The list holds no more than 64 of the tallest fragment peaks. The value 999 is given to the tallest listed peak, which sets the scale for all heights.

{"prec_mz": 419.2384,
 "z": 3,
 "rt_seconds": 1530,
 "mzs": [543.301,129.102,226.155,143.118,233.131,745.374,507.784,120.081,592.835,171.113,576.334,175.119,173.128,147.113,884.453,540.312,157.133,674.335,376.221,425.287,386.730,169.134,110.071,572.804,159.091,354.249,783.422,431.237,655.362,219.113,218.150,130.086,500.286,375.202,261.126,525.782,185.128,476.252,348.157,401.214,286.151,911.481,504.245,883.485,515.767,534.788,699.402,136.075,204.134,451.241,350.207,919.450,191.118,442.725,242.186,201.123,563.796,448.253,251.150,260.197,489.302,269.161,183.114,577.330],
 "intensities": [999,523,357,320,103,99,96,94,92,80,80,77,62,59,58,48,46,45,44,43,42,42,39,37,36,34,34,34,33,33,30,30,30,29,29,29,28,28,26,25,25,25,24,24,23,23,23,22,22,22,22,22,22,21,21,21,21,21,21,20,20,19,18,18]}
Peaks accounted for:
- a2, 143.118
- internal AL-CO, 157.133
- immonium W, 159.091
- b2, 171.113
- y1, 175.119
- internal AL, 185.128
- y2-NH3, 286.151
- y3, 431.237
- y7-NH3^2+, 442.725
- y7^2+, 451.241
- y8^2+, 507.784
- y9-NH3^2+, 534.788
- y9^2+, 543.301
- y10^2+, 592.835
- y5, 674.335
- y6, 745.374
- y7-NH3, 884.453
Proposed peptide: AVALRAGWQQR
Match probability: 0.99
Modified residues: none | Calculated mass: 1254.6945 Da | Share of listed intensity explained: 47% | Cleavages seen: 8 of 10 | Measured neutral mass: 1254.693 Da

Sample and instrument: Conditions of this sample: run type: standard. Fragmented using HCD. The peptides are synthetic standards.